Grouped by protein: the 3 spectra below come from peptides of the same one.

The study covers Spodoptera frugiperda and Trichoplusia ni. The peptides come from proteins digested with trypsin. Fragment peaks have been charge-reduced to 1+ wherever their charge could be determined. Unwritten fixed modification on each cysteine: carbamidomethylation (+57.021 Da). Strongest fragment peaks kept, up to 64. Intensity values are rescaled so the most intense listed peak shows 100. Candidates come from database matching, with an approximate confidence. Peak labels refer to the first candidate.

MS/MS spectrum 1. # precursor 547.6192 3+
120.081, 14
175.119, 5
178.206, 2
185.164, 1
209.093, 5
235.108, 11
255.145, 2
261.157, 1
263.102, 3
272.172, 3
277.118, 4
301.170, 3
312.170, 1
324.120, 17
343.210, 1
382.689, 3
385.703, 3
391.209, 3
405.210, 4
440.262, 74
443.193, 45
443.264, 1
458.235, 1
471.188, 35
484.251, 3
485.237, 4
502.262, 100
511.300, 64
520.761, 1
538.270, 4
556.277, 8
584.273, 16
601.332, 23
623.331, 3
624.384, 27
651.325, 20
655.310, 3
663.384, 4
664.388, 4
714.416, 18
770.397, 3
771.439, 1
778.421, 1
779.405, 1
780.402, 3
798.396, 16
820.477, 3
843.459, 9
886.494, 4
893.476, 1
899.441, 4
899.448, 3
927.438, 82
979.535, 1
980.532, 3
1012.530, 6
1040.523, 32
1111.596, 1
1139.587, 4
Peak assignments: 175.119 = y1 | 405.210 = y3 | 502.262 = y4 | 601.332 = y5 | 301.170 = y5^2 | 714.416 = y6 | 843.459 = y7 | 391.209 = b3 | 651.325 = b5 | 798.396 = b6 | 927.438 = b7 | 1040.523 = b8 | 520.761 = b8^2 | 1139.587 = b9 | 484.251 = y4-H2O | 485.237 = y4-NH3 | 623.331 = a5 | 770.397 = a6 | 899.441 = a7 | 1012.530 = a8 | 1111.596 = a9 | 277.118 = FE internal | 120.081 = immonium F
Rank 1: ARYPYFEIVPTER
Reliability: 0.98

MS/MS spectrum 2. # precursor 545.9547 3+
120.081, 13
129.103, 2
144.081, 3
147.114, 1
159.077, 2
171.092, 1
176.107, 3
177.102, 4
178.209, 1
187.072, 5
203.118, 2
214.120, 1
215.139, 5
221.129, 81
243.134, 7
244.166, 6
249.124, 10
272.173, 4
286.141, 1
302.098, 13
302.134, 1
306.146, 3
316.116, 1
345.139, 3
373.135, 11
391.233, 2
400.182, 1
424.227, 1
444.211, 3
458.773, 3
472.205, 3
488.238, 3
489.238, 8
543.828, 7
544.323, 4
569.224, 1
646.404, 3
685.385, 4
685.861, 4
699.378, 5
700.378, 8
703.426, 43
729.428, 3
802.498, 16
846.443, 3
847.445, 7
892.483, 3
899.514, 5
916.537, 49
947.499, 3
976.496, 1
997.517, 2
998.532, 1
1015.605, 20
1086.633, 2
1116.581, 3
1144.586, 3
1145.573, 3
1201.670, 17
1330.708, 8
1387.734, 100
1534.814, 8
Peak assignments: 147.114 = y1 | 244.166 = y2 | 391.233 = y3 | 646.404 = y5 | 703.426 = y6 | 802.498 = y7 | 916.537 = y8 | 458.773 = y8^2 | 1015.605 = y9 | 1086.633 = y10 | 543.828 = y10^2 | 1201.670 = y11 | 1330.708 = y12 | 1387.734 = y13 | 1534.814 = y14 | 249.124 = b2 | 306.146 = b3 | 129.103 = y1-H2O | 899.514 = y8-NH3 | 685.861 = y13-NH3^2 | 221.129 = a2 | 159.077 = GE-CO internal | 187.072 = GE internal | 214.120 = VN internal | 286.141 = DAV internal | 302.098 = GED internal | 316.116 = EDA internal | 373.135 = GEDA internal | 400.182 = DAVN internal | 120.081 = immonium F
Rank 1: TFGEDAVNVGVRFPK
Reliability: 0.99

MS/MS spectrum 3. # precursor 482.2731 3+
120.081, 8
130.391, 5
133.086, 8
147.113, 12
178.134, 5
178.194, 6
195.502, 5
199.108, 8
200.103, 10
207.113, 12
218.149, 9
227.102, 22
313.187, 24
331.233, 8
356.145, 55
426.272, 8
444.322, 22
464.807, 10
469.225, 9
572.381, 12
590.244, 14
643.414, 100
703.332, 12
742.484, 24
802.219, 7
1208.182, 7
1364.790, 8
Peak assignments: 147.113 = y1 | 218.149 = y2 | 331.233 = y3 | 444.322 = y4 | 572.381 = y5 | 643.414 = y6 | 742.484 = y7 | 590.244 = b5 | 703.332 = b6 | 207.113 = a2 | 199.108 = PE-CO internal | 200.103 = AQ internal | 227.102 = PE internal | 313.187 = AQL internal | 356.145 = PEE internal | 426.272 = AQLL internal | 120.081 = immonium F
Rank 1: FSPEELVAQLLAK
Reliability: 0.99

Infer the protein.
Hypoxia up-regulated protein 1 (LOC113508064, A0A7E5X2D5, Trichoplusia ni).

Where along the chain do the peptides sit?
TFGEDAVNVGVRFPK (74-88), ARYPYFEIVPTER (112-124), FSPEELVAQLLAK (137-149).

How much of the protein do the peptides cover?
41/913 residues (4%).